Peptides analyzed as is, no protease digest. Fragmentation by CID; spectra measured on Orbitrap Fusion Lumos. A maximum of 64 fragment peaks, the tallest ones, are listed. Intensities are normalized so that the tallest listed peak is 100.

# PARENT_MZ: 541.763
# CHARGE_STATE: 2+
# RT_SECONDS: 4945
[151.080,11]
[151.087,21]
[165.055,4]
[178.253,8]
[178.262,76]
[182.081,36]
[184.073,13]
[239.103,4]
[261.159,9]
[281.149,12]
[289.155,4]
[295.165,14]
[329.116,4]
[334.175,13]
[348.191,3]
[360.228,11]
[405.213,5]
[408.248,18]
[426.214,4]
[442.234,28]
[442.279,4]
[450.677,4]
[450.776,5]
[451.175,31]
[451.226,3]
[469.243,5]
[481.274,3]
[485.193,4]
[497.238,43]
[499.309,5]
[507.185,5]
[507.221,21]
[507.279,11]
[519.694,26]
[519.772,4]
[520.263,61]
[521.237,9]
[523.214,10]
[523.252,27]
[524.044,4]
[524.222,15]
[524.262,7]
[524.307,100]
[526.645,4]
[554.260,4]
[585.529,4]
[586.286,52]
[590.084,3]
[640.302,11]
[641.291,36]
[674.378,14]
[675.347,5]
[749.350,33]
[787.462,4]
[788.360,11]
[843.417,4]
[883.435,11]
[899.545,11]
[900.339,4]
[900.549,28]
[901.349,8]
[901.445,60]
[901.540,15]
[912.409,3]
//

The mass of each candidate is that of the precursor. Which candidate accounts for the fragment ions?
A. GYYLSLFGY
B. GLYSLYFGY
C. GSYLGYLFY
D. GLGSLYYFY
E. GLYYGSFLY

GLYYGSFLY, labeled E.

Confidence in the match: confident, 99%
Peak assignments:
182.081: y1+
295.165: y2+
334.175: b3+
348.191: SFL internal
405.213: GSFL internal
442.234: y3+
469.243: a4+
497.238: b4+
554.260: b5+
586.286: y5+
641.291: b6+
749.350: y6+
788.360: b7+
883.435: b8-H2O+
901.445: b8+
912.409: y7+